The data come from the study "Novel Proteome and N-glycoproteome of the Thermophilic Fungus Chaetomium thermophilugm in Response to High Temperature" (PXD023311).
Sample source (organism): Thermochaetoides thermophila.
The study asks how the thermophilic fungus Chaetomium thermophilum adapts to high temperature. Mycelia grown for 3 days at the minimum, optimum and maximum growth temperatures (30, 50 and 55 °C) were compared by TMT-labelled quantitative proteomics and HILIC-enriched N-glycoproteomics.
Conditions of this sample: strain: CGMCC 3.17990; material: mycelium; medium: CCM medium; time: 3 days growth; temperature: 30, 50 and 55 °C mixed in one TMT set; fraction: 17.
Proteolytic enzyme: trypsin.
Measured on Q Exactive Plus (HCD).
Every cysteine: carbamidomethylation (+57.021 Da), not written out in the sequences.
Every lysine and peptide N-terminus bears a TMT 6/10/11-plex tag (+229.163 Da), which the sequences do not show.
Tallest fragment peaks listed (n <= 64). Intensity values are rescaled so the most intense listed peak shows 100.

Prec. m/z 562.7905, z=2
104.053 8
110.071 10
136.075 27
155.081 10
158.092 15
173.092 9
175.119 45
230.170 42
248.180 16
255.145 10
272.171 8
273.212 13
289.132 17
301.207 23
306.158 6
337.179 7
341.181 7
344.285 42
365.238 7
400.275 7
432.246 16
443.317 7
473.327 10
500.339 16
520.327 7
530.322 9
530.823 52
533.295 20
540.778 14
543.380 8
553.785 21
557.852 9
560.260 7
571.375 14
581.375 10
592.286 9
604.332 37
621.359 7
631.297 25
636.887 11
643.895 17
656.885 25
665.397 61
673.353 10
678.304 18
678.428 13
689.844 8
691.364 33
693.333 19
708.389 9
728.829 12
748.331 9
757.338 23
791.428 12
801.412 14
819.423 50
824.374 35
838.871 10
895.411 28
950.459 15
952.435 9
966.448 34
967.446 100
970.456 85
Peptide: AMTASQMR (99%)
Mods: only the fixed ones | Formula: C42[13C]4H82N13[15N]O14S2 | Protein: BAR domain-containing protein (CTHT_0069000, G0SH76) | Measured neutral mass: 1123.566 Da | Residues whose order the peaks leave open: none
Assignments: b6 (819.423), y1 (175.119), cleaved tag (230.170), b4 (604.332), y7 (824.374), b5 (691.364), b1 (301.207), prec-H2O++ (553.785), b3 (533.295), y6 (693.333), y2-NH3 (289.132), b2 (432.246), b7 (950.459), y1-NH3 (158.092), b6-H2O (801.412), a1 (273.212), a6 (791.428), b5-H2O (673.353), y5 (592.286), imm(M) (104.053), y2 (306.158)